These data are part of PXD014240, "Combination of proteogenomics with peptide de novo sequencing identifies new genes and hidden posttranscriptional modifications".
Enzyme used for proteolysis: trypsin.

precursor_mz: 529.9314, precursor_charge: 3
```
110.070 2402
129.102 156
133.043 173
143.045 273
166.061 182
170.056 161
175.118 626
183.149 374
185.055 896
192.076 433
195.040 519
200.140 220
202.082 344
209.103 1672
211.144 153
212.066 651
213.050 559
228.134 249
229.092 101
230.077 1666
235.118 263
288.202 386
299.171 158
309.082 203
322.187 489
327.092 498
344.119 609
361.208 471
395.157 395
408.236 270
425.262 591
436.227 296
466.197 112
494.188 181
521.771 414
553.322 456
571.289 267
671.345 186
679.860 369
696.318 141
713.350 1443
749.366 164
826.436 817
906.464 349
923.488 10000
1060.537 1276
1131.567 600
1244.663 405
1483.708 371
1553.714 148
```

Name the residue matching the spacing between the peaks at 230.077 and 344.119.
With a residue mass of 114.043, asparagine (N) matches the gap of 114.042.

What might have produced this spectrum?
DNNLAHPLC[Carbamidomethyl]QHLR
Reliability: confident, 99%
Other contenders: none found

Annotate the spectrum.
ion	m/z
imm(H)	110.070
imm(C(cam))	133.043
y1	175.118
PL-CO internal	183.149
NL-CO internal	200.140
a2	202.082
AH internal	209.103
PL internal	211.144
b2-H2O	212.066
b2-NH3	213.050
NL internal	228.134
NN internal	229.092
b2	230.077
HP internal	235.118
y2	288.202
NLA internal	299.171
LAH internal	322.187
b3-NH3	327.092
b3	344.119
y3-NH3	408.236
y3	425.262
NLAH internal	436.227
y4	553.322
y11-NH3++	671.345
y11++	679.860
y5-NH3	696.318
y5	713.350
y6	826.436
y7-NH3	906.464
y7	923.488
y8	1060.537
y10	1244.663

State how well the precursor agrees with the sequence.
Calculated m/z: 529.9318; error: -0.8 ppm.